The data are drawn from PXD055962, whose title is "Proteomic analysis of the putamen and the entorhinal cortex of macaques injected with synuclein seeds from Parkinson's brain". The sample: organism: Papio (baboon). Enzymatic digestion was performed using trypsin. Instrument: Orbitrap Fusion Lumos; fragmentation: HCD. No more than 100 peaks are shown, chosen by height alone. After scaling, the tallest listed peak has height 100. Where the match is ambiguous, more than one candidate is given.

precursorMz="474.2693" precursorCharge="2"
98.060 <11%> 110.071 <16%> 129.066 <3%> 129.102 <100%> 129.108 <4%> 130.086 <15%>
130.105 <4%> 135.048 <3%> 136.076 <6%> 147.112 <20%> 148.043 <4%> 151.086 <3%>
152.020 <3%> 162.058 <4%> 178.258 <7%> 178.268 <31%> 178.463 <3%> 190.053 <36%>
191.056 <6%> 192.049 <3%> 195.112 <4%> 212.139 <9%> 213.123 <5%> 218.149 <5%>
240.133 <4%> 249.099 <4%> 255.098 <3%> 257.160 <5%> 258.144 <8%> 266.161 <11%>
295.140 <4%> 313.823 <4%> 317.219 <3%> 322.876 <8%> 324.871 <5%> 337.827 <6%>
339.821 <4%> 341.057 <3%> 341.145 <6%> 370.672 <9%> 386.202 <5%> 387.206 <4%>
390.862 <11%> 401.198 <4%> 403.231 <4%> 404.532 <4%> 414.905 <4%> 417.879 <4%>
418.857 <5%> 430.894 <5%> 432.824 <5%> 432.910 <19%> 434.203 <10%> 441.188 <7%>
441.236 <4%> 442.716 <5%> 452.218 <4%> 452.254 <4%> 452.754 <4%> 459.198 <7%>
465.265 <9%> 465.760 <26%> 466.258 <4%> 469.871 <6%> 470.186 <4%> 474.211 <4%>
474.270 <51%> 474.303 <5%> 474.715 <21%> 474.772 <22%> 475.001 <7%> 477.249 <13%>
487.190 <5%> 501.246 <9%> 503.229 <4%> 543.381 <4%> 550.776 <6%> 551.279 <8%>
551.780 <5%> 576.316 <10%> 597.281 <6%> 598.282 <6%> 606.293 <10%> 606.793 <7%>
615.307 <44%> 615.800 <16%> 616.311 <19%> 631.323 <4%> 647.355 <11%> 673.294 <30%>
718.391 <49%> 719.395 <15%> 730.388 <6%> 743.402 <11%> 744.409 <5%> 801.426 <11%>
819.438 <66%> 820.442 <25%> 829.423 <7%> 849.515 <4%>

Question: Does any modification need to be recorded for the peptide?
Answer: Yes. Present: carbamidomethylation on C6.

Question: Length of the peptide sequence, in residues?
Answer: 9 amino acid residues.

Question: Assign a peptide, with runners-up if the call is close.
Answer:
* KTAAVC(+57.02)VAK | secure

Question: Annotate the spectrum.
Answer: y1-H2O = 129.102, y1-NH3 = 130.086, y1-H2O 13C = 130.105, y1 = 147.112, b2-H2O = 212.139, b2-NH3 = 213.123, y2 = 218.149, y3 = 317.219, prec-H2O++ = 465.265, prec-NH3++ = 465.760, prec-NH3++ 13C = 466.258, prec++ = 474.270, prec++ 13C = 474.772, y4 = 477.249, y5 = 576.316, b6 = 631.323, y6 = 647.355, y7 = 718.391, y7 13C = 719.395, b7 = 730.388, b8 = 801.426, y8 = 819.438, y8 13C = 820.442

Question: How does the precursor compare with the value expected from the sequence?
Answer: Referenced to the computed m/z of 474.2708, the error is -3.1 ppm.

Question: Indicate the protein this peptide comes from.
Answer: Adaptor related protein complex 1 subunit beta 1 (AP1B1, A0A2I3MFD1, Papio anubis), residues 139 to 147; the same sequence is also encoded elsewhere (other genes: 1).